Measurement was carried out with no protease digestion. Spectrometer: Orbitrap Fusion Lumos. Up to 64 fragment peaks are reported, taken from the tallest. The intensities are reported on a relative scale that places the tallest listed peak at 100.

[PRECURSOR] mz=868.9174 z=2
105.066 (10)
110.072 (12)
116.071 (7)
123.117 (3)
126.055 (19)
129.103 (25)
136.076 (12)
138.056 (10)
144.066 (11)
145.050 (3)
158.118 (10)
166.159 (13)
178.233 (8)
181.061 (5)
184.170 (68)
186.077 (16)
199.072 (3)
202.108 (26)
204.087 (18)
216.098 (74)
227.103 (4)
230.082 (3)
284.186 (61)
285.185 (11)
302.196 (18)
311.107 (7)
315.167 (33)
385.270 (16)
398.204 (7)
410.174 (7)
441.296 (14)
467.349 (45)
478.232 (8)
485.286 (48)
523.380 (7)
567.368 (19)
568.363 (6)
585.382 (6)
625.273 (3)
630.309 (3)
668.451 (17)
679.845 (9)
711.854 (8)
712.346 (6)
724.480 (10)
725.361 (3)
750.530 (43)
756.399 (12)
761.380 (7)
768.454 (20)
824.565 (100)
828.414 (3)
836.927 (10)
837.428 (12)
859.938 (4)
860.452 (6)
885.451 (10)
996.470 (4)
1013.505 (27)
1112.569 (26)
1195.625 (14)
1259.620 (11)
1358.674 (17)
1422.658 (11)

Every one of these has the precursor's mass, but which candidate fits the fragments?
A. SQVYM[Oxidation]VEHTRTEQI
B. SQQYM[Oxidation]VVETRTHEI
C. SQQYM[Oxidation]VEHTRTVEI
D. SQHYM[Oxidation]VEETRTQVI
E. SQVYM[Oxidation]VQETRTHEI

Best fit: E
Totals of matched b and y ions: 10 for A, 5 for B, 2 for C, 2 for D and 13 for E.

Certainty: 0.99
Peak assignments: Imm-H = 110.072 | Imm-Y = 136.076 | b2-17 = 199.072 | b2 = 216.098 | b3 = 315.167 | y3 = 398.204 | internal-VYM[Oxidation] = 410.174 | b4 = 478.232 | b5 = 625.273 | y10^2 = 630.309 | y6 = 756.399 | y12^2 = 761.380 | y7 = 885.451 | y8-17 = 996.470 | y8 = 1013.505 | y9 = 1112.569 | y10 = 1259.620 | y11-64 = 1358.674 | y11 = 1422.658